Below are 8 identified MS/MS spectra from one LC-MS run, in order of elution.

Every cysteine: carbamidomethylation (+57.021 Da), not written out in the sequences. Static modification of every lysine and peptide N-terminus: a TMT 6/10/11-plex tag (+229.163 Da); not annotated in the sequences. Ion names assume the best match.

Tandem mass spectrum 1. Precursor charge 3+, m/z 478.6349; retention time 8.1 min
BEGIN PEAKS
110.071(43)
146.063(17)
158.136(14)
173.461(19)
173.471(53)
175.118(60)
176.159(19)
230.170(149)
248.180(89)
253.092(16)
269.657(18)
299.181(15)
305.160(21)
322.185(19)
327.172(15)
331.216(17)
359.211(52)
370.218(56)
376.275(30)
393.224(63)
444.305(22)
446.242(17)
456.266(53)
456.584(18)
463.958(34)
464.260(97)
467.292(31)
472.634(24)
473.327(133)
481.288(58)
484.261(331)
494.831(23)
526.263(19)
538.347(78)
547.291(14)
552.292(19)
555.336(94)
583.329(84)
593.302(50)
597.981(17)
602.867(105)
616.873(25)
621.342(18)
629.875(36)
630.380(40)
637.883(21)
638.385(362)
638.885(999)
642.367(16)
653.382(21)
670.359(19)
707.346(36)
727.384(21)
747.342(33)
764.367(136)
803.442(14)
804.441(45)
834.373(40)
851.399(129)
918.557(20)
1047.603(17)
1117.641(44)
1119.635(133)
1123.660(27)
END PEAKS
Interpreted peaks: 376.275 y1 +K | 473.327 y2 +P | 444.305 y4++ +GK | 494.831 y5++ +T | 538.347 y6++ +S | 359.211 b1 +E | 446.242 b2 +S | 547.291 b3 +T | 481.288 b5++ +GK | 331.216 a1 | 472.634 p-H2O+++ | 230.170 tag ion
Candidate: ESTGKPK (confidence 0.90)

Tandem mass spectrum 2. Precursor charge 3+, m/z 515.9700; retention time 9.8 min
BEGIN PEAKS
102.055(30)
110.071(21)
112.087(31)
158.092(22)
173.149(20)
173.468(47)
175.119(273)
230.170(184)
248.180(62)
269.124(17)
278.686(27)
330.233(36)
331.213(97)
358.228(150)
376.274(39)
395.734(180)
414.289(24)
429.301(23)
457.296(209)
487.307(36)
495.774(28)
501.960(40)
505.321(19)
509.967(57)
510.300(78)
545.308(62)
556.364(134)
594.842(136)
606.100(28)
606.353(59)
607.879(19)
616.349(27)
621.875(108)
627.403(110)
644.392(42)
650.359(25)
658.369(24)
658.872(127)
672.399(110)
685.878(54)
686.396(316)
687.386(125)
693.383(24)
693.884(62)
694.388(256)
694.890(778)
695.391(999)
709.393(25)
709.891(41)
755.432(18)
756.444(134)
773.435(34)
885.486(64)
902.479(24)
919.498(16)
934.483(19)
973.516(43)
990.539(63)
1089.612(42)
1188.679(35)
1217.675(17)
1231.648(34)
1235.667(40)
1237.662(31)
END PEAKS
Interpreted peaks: 175.119 y1 +R | 331.213 y3++ +KE | 395.734 y4++ +E | 919.498 y5 +E | 990.539 y6 +A | 495.774 y6++ | 1089.612 y7 +V | 545.308 y7++ | 1188.679 y8 +V | 594.842 y8++ | 358.228 b1 +Q | 457.296 b2 +V | 556.364 b3 +V | 627.403 b4 +A | 756.444 b5 +E | 885.486 b6 +E | 621.875 b7++ +K | 686.396 b8++ +E | 158.092 y1-NH3 | 644.392 y3-NH3 | 773.435 y4-NH3 | 902.479 y5-NH3 | 973.516 y6-NH3 | 330.233 a1 | 429.301 a2 | 509.967 p-H2O+++ | 510.300 p-NH3+++ | 487.307 internal EK | 616.349 internal EEK | 687.386 internal AEEK | 102.055 immonium E | 112.087 immonium R-NH3 | 230.170 tag ion
Candidate: QVVAEEKER (confidence 0.99)

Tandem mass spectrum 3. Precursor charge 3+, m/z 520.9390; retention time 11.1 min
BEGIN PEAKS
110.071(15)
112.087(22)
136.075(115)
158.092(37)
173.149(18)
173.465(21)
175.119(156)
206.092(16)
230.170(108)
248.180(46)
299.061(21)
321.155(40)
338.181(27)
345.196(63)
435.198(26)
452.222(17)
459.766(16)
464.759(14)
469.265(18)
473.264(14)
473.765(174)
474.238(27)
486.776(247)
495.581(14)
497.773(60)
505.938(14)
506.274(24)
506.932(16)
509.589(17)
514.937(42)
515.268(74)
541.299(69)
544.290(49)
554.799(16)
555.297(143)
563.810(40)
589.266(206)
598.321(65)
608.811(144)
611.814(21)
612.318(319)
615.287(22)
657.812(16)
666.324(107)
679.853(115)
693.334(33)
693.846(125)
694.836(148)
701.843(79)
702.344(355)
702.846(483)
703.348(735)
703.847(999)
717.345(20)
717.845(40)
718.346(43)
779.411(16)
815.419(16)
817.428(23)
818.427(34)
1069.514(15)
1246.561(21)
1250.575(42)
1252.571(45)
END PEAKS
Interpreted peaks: 175.119 y1 +R | 338.181 y2 +Y | 452.222 y3 +N | 615.287 y4 +Y | 486.776 y5++ +K | 544.290 y6++ +D | 608.811 y7++ +E | 345.196 b1 +D | 474.238 b2 +E | 589.266 b3 +D | 473.765 b4++ +K | 555.297 b5++ +Y | 612.318 b6++ +N | 693.846 b7++ +Y | 158.092 y1-NH3 | 321.155 y2-NH3 | 435.198 y3-NH3 | 464.759 b4-H2O++ | 514.937 p-H2O+++ | 515.268 p-NH3+++ | 112.087 immonium R-NH3 | 136.075 immonium Y | 230.170 tag ion
Candidate: DEDKYNYR (confidence 0.99)

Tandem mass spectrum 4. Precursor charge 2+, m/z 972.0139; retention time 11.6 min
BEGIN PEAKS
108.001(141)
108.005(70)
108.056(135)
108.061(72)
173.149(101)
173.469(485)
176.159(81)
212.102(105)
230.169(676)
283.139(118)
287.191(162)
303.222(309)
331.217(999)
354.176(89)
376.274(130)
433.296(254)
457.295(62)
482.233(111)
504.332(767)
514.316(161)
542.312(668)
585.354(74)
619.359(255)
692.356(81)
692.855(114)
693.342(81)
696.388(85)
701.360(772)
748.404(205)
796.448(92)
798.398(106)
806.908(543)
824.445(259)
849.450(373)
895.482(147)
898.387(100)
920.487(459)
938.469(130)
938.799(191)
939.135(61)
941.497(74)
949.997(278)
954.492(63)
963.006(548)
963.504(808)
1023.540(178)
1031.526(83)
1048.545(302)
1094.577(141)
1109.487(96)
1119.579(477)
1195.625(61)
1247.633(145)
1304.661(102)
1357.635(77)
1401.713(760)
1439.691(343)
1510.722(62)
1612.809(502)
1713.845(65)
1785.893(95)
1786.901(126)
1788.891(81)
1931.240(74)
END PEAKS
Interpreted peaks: 376.274 y1 +K | 433.296 y2 +G | 504.332 y3 +A | 619.359 y4 +D | 748.404 y5 +E | 849.450 y6 +T | 920.487 y7 +A | 1048.545 y8 +Q | 1119.579 y9 +A | 1247.633 y10 +Q | 1304.661 y11 +G | 1401.713 y12 +P | 701.360 y12++ | 1612.809 y14 +PN | 806.908 y14++ | 331.217 b1 +T | 542.312 b3 +PN | 696.388 b5 +PG | 824.445 b6 +Q | 895.482 b7 +A | 1023.540 b8 +Q | 1094.577 b9 +A | 1195.625 b10 +T | 1439.691 b12 +ED | 1510.722 b13 +A | 1031.526 y8-NH3 | 692.356 y12-H2O++ | 798.398 y14-NH3++ | 303.222 a1 | 514.316 a3 | 796.448 a6 | 963.006 p-H2O++ | 963.504 p-NH3++ | 212.102 internal PN | 283.139 internal PGQ | 354.176 internal PGQA | 482.233 internal PGQAQ | 230.169 tag ion | 692.855 y12-H2O++ isotope
Candidate: TPNPGQAQATEDAGK (confidence 0.99)

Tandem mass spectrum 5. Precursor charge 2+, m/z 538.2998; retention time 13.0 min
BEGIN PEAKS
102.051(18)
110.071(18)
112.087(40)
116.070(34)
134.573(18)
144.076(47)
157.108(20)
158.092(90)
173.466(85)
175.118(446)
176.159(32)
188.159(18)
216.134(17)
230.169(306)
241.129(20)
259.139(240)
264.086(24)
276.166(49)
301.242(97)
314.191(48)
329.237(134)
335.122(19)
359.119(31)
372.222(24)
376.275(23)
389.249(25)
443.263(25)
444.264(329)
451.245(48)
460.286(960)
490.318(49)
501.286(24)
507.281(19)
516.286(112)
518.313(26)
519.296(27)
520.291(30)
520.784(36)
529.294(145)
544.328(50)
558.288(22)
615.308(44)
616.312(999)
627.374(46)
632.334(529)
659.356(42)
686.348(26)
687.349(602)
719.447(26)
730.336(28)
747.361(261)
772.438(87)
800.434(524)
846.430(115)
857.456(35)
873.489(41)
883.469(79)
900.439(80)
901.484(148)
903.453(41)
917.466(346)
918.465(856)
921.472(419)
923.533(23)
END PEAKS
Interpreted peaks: 175.118 y1 +R | 276.166 y2 +T | 389.249 y3 +L | 460.286 y4 +A | 632.334 y6 +GD | 747.361 y7 +D | 329.237 b1 +V | 444.264 b2 +D | 501.286 b3 +G | 616.312 b4 +D | 687.349 b5 +A | 800.434 b6 +L | 901.484 b7 +T | 157.108 y1-H2O | 158.092 y1-NH3 | 259.139 y2-NH3 | 372.222 y3-NH3 | 443.263 y4-NH3 | 558.288 y5-NH3 | 615.308 y6-NH3 | 730.336 y7-NH3 | 883.469 b7-H2O | 301.242 a1 | 659.356 a5 | 772.438 a6 | 873.489 a7 | 529.294 p-H2O++ | 359.119 internal DGDA | 112.087 immonium R-NH3 | 230.169 tag ion
Candidate: VDGDALTR (confidence 0.99)

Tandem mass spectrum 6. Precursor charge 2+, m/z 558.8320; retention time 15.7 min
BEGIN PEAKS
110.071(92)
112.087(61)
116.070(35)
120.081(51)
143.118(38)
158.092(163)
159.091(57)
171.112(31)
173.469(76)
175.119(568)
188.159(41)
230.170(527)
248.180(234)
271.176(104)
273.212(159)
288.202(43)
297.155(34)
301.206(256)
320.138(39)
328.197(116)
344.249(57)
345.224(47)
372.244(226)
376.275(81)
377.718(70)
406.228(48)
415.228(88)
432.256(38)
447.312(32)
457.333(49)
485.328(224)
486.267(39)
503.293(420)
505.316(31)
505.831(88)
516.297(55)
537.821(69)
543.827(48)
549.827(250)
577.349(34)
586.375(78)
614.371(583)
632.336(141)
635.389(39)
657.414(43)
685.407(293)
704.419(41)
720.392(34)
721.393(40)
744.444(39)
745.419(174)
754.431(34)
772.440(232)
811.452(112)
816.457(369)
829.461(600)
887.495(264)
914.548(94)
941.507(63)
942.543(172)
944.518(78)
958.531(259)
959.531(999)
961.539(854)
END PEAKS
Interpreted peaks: 175.119 y1 +R | 288.202 y2 +L | 345.224 y3 +G | 432.256 y4 +S | 503.293 y5 +A | 632.336 y6 +E | 745.419 y7 +L | 816.457 y8 +A | 301.206 b1 +A | 372.244 b2 +A | 485.328 b3 +L | 614.371 b4 +E | 685.407 b5 +A | 772.440 b6 +S | 829.461 b7 +G | 942.543 b8 +L | 158.092 y1-NH3 | 271.176 y2-NH3 | 328.197 y3-NH3 | 415.228 y4-NH3 | 486.267 y5-NH3 | 754.431 b6-H2O | 811.452 b7-H2O | 273.212 a1 | 344.249 a2 | 457.333 a3 | 586.375 a4 | 657.414 a5 | 744.444 a6 | 914.548 a8 | 549.827 p-H2O++ | 143.118 internal GL-CO | 171.112 internal GL | 112.087 immonium R-NH3 | 230.170 tag ion
Candidate: AALEASGLR (confidence 0.99)

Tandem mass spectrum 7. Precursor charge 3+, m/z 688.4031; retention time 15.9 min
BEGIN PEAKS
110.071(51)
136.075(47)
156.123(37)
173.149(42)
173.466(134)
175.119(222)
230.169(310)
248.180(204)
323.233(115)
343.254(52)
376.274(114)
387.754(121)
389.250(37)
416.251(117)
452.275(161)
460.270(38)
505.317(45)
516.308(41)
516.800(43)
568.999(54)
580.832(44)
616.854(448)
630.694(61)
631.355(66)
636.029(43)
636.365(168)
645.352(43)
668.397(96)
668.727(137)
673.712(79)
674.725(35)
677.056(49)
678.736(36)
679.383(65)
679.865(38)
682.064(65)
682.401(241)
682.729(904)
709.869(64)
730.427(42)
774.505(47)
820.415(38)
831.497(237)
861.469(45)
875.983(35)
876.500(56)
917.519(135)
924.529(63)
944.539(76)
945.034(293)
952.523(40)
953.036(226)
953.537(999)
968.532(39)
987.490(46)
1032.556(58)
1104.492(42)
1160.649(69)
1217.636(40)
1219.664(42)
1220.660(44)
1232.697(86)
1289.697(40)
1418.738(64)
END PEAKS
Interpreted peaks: 175.119 y1 +R | 323.233 y3++ +IK | 774.505 y4 +E | 387.754 y4++ | 452.275 y5++ +E | 516.800 y6++ +E | 1232.697 y8 +SL | 616.854 y8++ | 568.999 y10+++ +KD | 831.497 b3 +EKD | 416.251 b3++ | 516.308 b5++ +SL | 1160.649 b6 +E | 580.832 b6++ | 1289.697 b7 +E | 645.352 b7++ | 1418.738 b8 +E | 709.869 b8++ | 945.034 b10++ +IK | 682.401 p-H2O+++ | 682.729 p-NH3+++ | 230.169 tag ion
Candidate: EKDSLEEEIKR (confidence 0.99)

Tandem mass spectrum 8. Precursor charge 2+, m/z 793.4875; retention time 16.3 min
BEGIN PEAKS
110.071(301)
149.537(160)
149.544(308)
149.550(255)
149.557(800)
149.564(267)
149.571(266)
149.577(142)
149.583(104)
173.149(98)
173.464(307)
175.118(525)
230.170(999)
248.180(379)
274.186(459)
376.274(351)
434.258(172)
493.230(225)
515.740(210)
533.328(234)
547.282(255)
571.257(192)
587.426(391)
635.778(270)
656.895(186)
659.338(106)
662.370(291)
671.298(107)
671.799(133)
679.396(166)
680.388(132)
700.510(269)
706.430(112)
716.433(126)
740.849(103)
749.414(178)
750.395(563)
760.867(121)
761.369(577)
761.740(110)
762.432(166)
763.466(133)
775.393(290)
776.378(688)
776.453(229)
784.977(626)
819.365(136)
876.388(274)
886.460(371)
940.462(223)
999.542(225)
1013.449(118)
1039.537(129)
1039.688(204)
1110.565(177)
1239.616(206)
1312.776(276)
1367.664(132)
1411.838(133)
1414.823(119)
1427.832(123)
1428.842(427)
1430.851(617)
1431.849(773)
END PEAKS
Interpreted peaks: 175.118 y1 +R | 274.186 y2 +V | 547.282 y5 +GSE | 886.460 y8 +PLE | 999.542 y9 +L | 587.426 b1 +K | 700.510 b2 +L | 1039.688 b5 +PLE | 1312.776 b8 +GSE | 656.895 b8++ | 706.430 b9++ +V | 784.977 p-NH3++ | 230.170 tag ion
Candidate: KLPLEGSEVR (confidence 0.99)

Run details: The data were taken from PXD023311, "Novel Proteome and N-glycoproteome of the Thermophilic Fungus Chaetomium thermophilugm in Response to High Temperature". Sampled organism(s): Thermochaetoides thermophila. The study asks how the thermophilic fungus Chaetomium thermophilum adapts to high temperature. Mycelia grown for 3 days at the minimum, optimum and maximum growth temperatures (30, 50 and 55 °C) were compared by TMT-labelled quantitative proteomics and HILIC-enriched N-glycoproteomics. Experimental condition: strain: CGMCC 3.17990; material: mycelium; medium: CCM medium; time: 3 days growth; temperature: 30, 50 and 55 °C mixed in one TMT set; fraction: 7. The proteins underwent trypsin digestion. The fragmentation method was HCD, and the measurements were made on Q Exactive Plus.